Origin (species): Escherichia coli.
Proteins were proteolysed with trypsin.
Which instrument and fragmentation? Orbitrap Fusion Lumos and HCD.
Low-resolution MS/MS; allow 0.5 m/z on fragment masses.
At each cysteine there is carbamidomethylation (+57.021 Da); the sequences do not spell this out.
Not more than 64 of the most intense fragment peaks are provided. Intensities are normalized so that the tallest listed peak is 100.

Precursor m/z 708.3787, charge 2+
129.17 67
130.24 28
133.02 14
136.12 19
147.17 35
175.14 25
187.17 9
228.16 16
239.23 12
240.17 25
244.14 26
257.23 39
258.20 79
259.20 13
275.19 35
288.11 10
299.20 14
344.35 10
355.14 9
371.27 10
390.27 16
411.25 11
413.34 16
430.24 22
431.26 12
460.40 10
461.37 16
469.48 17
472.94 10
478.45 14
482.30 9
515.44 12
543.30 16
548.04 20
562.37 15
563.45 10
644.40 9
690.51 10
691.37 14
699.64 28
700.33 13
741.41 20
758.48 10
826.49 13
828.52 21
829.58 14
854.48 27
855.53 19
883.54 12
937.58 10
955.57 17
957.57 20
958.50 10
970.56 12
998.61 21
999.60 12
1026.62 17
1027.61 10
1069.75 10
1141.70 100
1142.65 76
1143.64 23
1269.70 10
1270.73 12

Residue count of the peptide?
Number of residues: 13.

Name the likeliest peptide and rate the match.
* SGERLPTLTADQK, probability 99%

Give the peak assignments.
- y1-H2O, 129.17
- y1, 147.17
- y2-H2O, 257.23
- y2-NH3, 258.20
- y2, 275.19
- y3, 390.27
- b4, 430.24
- y4, 461.37
- b9++, 478.45
- b5, 543.30
- y5, 562.37
- prec-H2O++, 699.64
- b7, 741.41
- y7-H2O, 758.48
- a8, 826.49
- b8, 854.48
- b9-H2O, 937.58
- b9, 955.57
- a10, 998.61
- b10, 1026.62
- b10 M+1, 1027.61
- b11, 1141.70
- y10, 1142.65
- y10 M+1, 1143.64
- b12, 1269.70

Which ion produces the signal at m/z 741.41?
Ion: b7. m/z: 741.41. Corresponds to the first 7 residues (SGERLPT), charge 1+.

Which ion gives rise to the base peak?
The ion at m/z 1141.70 is b11, corresponding to the first 11 residues (SGERLPTLTAD), charge 1+.

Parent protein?
Uncharacterized protein YiaF (yiaF, P0ADK2), residues 48 to 60.

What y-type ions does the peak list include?
y1, y2, y3, y4, y5 and y10.